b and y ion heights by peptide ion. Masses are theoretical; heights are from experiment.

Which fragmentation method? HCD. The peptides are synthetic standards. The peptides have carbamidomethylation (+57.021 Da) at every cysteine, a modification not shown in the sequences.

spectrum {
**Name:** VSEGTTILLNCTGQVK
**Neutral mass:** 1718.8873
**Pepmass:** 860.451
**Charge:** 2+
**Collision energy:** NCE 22
        mz    int (%)      label
--------------------------------
   147.113         14         y1
   246.181         13         y2
   373.172          3         b4
   374.240          5         y3
   431.261         12         y4
   474.219          6         b5
   532.309          8         y5
   575.267          8         b6
   688.351         32         b7
   692.340         17         y6
   702.879          5      y13²⁺
   767.401         15      y14²⁺
   801.435         23         b8
   806.383         65         y7
   810.917          8      y15²⁺
   914.519         19         b9
   919.467         69         y8
  1028.562          6        b10
  1032.551        100         y9
  1145.635         23        y10
  1188.593          4        b11
  1246.682         19        y11
  1289.641          4        b12
  1346.662          1        b13
  1347.730          4        y12
  1404.752          5        y13
  1474.721          5        b14
  1573.789          5        b15
}

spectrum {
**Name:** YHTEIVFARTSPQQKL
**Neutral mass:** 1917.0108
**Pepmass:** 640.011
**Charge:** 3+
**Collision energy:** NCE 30
        mz    int (%)      label
--------------------------------
   260.197         22         y2
   301.130        100         b2
   402.177         11         b3
   653.333         11      b11²⁺
   694.406          6      y12²⁺
   743.372          6         b6
   758.928         11      y13²⁺
   765.889         11      b13²⁺
   801.446         11         y7
   809.452         56      y14²⁺
   829.918         11      b14²⁺
}

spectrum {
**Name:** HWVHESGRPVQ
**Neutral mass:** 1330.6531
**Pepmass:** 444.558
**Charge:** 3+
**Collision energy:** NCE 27
        mz    int (%)      label
--------------------------------
   147.076         66         y1
   246.145          3         y2
   280.640         74       b4²⁺
   324.146         22         b2
   343.198          7         y3
   345.161         44       b5²⁺
   388.677         10       b6²⁺
   423.214         28         b3
   455.230         31       y8²⁺
   495.239          5       b8²⁺
   504.765         13       y9²⁺
   556.320         28         y5
   560.273         30         b4
   593.299         30      b10²⁺
   597.804         35      y10²⁺
   643.352        100         y6
   772.395         53         y7
   909.454          4         y8
}

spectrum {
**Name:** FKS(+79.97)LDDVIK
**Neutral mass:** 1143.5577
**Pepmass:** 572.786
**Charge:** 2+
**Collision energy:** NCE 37
        mz    int (%)      label
--------------------------------
   147.113        100         y1
   260.197         63         y2
   276.171         64         b2
   359.265         24         y3
   393.657          3       b6²⁺
   474.292         25         y4
   499.252         11       y8²⁺
   589.319         19         y5
   671.280          6         b5
   702.403         25         y6
   786.307         12         b6
   869.402         15         y7
   885.375          4         b7
}

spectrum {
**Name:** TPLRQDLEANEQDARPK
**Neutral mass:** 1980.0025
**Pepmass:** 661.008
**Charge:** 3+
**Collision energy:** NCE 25
        mz    int (%)      label
--------------------------------
   199.108          5         b2
   236.156         10       y4²⁺
   244.166         48         y2
   356.193         24       b6²⁺
   357.698         19       y6²⁺
   400.267         19         y3
   412.735         19       b7²⁺
   422.220         24       y7²⁺
   468.293         10         b4
   471.304         71         y4
   477.256         81       b8²⁺
   479.241         48       y8²⁺
   512.775         62       b9²⁺
   514.760         90       y9²⁺
   569.796         48      b10²⁺
   579.281         14      y10²⁺
   586.331         76         y5
   596.352          5         b5
   634.318         71      b11²⁺
   635.823         38      y11²⁺
   698.347         19      b12²⁺
   711.378         38         b6
   714.389        100         y6
   755.860         38      b13²⁺
   824.462         29         b7
   843.432         52         y7
   869.429         81      b15²⁺
   891.958          5      y15²⁺
   953.505         67         b8
   957.475         48         y8
  1024.542         52         b9
  1028.512         24         y9
  1138.585         19        b10
  1157.555         10        y10
  1267.628         14        b11
}

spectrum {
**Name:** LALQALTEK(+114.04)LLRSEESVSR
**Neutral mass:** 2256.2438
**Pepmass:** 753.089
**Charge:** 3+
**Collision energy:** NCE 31
        mz    int (%)      label
--------------------------------
   175.119          6         y1
   185.128         26         b2
   298.213         10         b3
   426.271          7         b4
   448.251          2         y4
   475.239          3       y8²⁺
   497.308          9         b5
   531.781          3       y9²⁺
   577.294          4         y5
   588.323          5      y10²⁺
   709.392          7      y11²⁺
   773.913          9      y12²⁺
   793.369          5         y7
   824.437         50      y13²⁺
   880.979         54      y14²⁺
   916.497        100      y15²⁺
   980.527         55      y16²⁺
  1037.069         21      y17²⁺
  1072.587          6      y18²⁺
}

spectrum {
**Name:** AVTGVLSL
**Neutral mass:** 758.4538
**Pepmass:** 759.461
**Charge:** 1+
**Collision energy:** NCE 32
        mz    int (%)      label
--------------------------------
   171.113         16         b2
   219.134         12         y2
   272.160         13         b3
   329.182        100         b4
   332.218         10         y3
   428.250         64         b5
   541.334         12         b6
   589.356          4         y6
   628.366          9         b7
}

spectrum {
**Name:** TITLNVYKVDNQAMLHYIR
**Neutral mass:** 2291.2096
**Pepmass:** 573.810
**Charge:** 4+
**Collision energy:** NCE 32
        mz    int (%)      label
--------------------------------
   175.119         24         y1
   215.139        100         b2
   288.203         17         y2
   294.666         25       y4²⁺
   316.187          7         b3
   351.208         12       y5²⁺
   416.729         11       y6²⁺
   451.266         33         y3
   516.276          4       y8²⁺
   550.952          4      y13³⁺
   573.298         18       y9²⁺
   574.322         90      b10²⁺
   588.325         67         y4
   621.989         30      y15³⁺
   630.811         13      y10²⁺
   659.684         20      y16³⁺
   680.346         27      y11²⁺
   693.367         70      y17³⁺
   701.409         55         y5
   744.393         52      y12²⁺
   825.925         71      y13²⁺
   832.450         52         y6
   875.459         16      y14²⁺
   903.487         37         y7
   932.480         49      y15²⁺
  1031.546          5         y8
  1145.588          5         y9
  1260.615         17        y10
  1359.684         10        y11
}

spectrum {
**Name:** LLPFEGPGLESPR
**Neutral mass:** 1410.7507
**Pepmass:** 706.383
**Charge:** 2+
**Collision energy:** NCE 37
        mz    int (%)      label
--------------------------------
   175.119          2         y1
   227.175          7         b2
   272.172          8         y2
   359.204         18         y3
   378.206          7       y7²⁺
   406.717          3       y8²⁺
   488.246         11         y4
   593.299         15      y11²⁺
   601.330          5         y5
   649.841          2      y12²⁺
   658.352          8         y6
   755.405         50         y7
   812.426        100         y8
   941.469         83         y9
  1088.537         43        y10
  1185.590         38        y11
}

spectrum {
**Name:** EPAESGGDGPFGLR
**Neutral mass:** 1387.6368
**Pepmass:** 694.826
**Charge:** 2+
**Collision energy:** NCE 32
        mz    int (%)      label
--------------------------------
   175.119         26         y1
   227.103          6         b2
   288.203          7         y2
   298.140          8         b3
   345.224         23         y3
   427.182          3         b4
   589.346         14         y5
   630.304         15      y13²⁺
   646.367         79         y6
   761.394         15         y7
   818.416         26         y8
   875.437         71         y9
   962.469        100        y10
  1091.512         22        y11
  1162.549         20        y12
}